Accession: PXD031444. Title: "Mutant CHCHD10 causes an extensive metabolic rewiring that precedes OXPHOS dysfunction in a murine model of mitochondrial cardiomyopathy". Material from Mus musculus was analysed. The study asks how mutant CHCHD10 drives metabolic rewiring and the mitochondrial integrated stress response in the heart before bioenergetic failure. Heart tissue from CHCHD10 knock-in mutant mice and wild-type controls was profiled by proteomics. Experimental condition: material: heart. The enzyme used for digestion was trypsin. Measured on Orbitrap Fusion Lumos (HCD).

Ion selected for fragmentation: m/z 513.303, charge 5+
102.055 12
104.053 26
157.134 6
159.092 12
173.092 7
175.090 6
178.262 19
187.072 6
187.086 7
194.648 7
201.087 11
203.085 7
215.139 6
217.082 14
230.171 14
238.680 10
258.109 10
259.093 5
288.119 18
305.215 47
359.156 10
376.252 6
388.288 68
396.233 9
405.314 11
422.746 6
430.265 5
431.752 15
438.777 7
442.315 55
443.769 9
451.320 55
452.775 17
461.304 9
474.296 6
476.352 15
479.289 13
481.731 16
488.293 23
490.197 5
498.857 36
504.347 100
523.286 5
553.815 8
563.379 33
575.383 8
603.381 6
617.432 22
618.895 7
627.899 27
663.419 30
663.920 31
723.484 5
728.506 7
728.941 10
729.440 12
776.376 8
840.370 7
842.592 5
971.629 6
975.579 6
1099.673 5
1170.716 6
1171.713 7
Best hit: K[TMTpro]AITDAAMMAEELK[TMTpro]K[TMTpro] (very high)
Modified residues: a TMTpro tag on K1, a TMTpro tag on K14 and a TMTpro tag on K15 | Formula: C94[13C]21H199N21[15N]6O32S2 | Calculated mass: 2561.4743 Da | Matched intensity: 70% | Precursor neutral mass: 2561.479 Da
Interpreted peaks:
immonium E: 102.055
immonium M: 104.053
AE-CO internal: 173.092
AM-CO internal: 175.090
DA internal: 187.072
AE internal: 201.087
AM internal: 203.085
IT internal: 215.139
TD internal: 217.082
DAA internal: 258.109
EE internal: 259.093
TDA internal: 288.119
cleaved tag: 305.215
TDAA internal: 359.156
a1+: 405.314
y2++: 442.315
b6-H2O++: 443.769
y1+: 451.320
b6++: 452.775
a2+: 476.352
b7-H2O++: 479.289
b7++: 488.293
y3++: 498.857
b2+: 504.347
b8++: 553.815
y4++: 563.379
b3+: 617.432
y5-H2O++: 618.895
y5++: 627.899
y6++: 663.419
y6++ iso1: 663.920
y7++: 728.941
y7++ iso1: 729.440
b7+: 975.579